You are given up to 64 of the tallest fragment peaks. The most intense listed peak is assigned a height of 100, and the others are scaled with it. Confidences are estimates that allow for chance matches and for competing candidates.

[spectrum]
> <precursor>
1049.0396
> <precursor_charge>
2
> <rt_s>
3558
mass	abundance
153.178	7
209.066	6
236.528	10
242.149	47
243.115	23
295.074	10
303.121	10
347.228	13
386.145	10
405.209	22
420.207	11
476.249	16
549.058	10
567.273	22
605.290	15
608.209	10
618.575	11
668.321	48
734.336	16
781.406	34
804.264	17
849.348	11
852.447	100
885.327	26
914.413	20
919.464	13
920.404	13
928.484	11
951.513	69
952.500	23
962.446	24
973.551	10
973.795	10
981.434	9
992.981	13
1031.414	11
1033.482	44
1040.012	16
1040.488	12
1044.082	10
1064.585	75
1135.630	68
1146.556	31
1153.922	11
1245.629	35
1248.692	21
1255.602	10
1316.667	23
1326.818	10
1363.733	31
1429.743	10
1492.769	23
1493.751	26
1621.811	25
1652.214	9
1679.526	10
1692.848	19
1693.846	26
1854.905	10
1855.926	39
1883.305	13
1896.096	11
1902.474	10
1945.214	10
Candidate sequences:
* IQYAEEDLALVAITFSGEK, probability 99%
PTMs: none
Formula: C95H149N21O32
Calculated mass: 2096.0678 Da
Intensity explained: 66%
Measured neutral mass: 2096.065 Da
Stretches of unproven order: I1-Q2, S16-K19
Assignments: 242.149 b2; 405.209 b3; 420.207 y4; 476.249 b4; 567.273 y5; 605.290 b5; 668.321 y6; 734.336 b6; 781.406 y7; 849.348 b7; 852.447 y8; 919.464 y17-H2O++; 928.484 y17++; 951.513 y9; 962.446 b8; 1033.482 b9; 1064.585 y10; 1135.630 y11; 1146.556 b10; 1245.629 b11; 1316.667 b12; 1363.733 y13; 1429.743 b13; 1492.769 y14; 1621.811 y15; 1692.848 y16; 1693.846 y16 13C; 1855.926 y17

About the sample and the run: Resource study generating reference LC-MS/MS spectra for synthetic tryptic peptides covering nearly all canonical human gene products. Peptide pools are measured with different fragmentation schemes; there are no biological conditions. The sample: run type: standard. Tandem mass spectra were obtained by HCD. These are synthetic peptides, not a digest.